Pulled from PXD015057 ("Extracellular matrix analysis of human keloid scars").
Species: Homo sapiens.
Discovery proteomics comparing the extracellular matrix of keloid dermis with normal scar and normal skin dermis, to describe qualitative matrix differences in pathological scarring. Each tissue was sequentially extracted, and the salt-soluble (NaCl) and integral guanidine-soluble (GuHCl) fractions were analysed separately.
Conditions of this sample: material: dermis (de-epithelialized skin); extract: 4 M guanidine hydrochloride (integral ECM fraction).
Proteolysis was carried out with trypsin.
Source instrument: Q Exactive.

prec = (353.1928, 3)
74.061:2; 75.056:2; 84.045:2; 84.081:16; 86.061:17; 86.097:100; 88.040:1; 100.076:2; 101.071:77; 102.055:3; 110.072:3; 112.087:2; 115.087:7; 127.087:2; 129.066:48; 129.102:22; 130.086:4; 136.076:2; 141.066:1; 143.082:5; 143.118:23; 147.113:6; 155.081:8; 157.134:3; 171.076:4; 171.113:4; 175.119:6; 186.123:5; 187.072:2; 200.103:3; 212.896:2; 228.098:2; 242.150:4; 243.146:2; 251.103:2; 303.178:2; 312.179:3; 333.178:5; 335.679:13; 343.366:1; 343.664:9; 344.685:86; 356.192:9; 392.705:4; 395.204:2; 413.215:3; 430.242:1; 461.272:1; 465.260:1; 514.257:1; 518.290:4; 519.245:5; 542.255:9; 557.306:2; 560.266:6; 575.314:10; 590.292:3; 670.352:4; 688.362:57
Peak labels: 147.11 is y1, 74.06 is y1²⁺, 333.18 is y3, 461.27 is y4, 518.29 is y5, 575.31 is y6, 688.36 is y7, 344.69 is y7²⁺, 465.26 is y10²⁺, 129.07 is b2, 200.10 is b3, 129.10 is y1-H2O, 130.09 is y1-NH3, 557.31 is y6-H2O, 670.35 is y7-H2O, 335.68 is y7-H2O²⁺, 101.07 is a2, 115.09 is int(AA-CO), 143.08 is int(AA), 143.12 is int(GI-CO), 171.08 is int(P[+15.9949]G), 171.11 is int(GI), 186.12 is int(GK), 187.07 is int(GE), 228.10 is int(P[+15.9949]GG), 242.15 is int(AGI), 243.15 is int(GGK), 356.19 is int(P[+15.9949]GGK), 413.22 is int(P[+15.9949]GGKG), 542.26 is int(P[+15.9949]GGKGE), 84.05 is imm E-H2O, 84.08 is imm K-NH3, 86.10 is imm L/I, 102.06 is imm E
First choice: GAAGIP[+15.9949]GGKGEK
Match confidence: very likely
PTMs: oxidation on P6
Calculated mass: 1056.5564 Da
Explained intensity: 86%
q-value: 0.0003
From protein: Collagen alpha-2(I) chain (COL1A2, P08123)
Protein positions: 646-657
Protein's organism: Homo sapiens
Residues whose order the peaks leave open: G1-A2, G4-I5, G10-E11